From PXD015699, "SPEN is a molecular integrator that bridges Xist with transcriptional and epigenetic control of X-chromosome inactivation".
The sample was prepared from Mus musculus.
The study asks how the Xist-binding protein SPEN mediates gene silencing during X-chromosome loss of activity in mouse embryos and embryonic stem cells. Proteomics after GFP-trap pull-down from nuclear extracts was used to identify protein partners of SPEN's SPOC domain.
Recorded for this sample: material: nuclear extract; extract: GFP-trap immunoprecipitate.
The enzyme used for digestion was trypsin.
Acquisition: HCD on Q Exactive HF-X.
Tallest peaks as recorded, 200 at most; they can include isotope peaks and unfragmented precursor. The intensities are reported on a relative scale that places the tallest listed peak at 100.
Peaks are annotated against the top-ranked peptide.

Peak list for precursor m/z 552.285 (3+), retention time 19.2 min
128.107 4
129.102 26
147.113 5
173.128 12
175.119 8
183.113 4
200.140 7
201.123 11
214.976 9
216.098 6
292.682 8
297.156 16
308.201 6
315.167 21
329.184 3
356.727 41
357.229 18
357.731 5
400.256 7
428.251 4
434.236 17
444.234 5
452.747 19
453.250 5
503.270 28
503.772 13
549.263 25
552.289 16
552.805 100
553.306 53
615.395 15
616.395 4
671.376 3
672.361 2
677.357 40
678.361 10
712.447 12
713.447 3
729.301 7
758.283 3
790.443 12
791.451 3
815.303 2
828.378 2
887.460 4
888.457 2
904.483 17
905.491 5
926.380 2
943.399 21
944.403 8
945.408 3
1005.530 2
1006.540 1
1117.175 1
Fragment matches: 147.113 (y1) | 615.395 (y5) | 308.201 (y5(2+)) | 712.447 (y6) | 356.727 (y6(2+)) | 729.301 (b7) | 828.378 (b8) | 943.399 (b9) | 129.102 (y1-18) | 926.380 (b9-17) | 357.229 (y6(2+)+i) | 357.731 (y6(2+)+2i) | 616.395 (y5+i) | 713.447 (y6+i) | 944.403 (b9+i) | 945.408 (b9+2i)
Best match: KGPSEDDVDPPKSRK
Estimated probability: 90%
Close rivals: none close
Calculated mass: 1653.8322 Da | Matched intensity: 26% | Cleavages seen: 5 of 14 | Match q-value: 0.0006 | Protein match: Nucleolar RNA helicase 2 (Ddx21, Q9JIK5) | Residues: 61-75 | Residues whose order the peaks leave open: K1-D7, P11-R14
Likely co-fragmented peptide: VTNIKDGTTR/2 at m/z 552.80, with 175.119 (y1) | 201.123 (b2) | 315.167 (b3) | 428.251 (b4) | 434.236 (y4) | 549.263 (y5) | 671.376 (b6) | 677.357 (y6) | 790.443 (y7) | 904.483 (y8) | 1005.530 (y9)